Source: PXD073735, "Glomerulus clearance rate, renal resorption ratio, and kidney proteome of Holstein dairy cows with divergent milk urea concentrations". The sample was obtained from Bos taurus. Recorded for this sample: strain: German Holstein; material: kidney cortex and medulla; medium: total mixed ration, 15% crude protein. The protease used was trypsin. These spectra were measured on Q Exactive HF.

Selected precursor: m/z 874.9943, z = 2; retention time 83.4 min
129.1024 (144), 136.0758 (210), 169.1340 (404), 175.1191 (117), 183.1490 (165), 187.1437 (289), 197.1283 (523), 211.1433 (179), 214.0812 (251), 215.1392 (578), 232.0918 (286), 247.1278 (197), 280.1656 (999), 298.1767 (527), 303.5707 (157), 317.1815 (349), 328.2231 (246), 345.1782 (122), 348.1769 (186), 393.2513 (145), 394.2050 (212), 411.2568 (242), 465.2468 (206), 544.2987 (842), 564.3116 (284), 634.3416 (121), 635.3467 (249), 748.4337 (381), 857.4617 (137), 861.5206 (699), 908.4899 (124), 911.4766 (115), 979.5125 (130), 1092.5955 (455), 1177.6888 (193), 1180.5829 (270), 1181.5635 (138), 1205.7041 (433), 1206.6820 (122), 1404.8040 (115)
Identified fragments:
y2 247.1278
y3 348.1769
y5 544.2987
y15 1404.8040
b3 232.0918
b4 345.1782
b11 908.4899
b12 979.5125
b13 1092.5955
b14 1205.7041
b3-H2O 214.0812
a4 317.1815
a14 1177.6888
internal-PVT-H2O 280.1656
internal-PVT 298.1767
internal-PPGAA 394.2050
internal-LPVT 411.2568
internal-PPGAAA 465.2468
Assignment: SSGLPPGAAAVALLPVTLD
Match confidence: 90%
Other contenders: none close
Mods: none; Monoisotopic mass: 1747.9720 Da; Bond coverage: 8 of 18; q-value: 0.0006; Protein match: Dihydropteridine reductase (QDPR, Q3T0Z7); Position in protein: 166-184; Protein's organism: Bos taurus; Order not fixed by the main ion series: S1-G3, P5-V11, P15-V16, L18-D19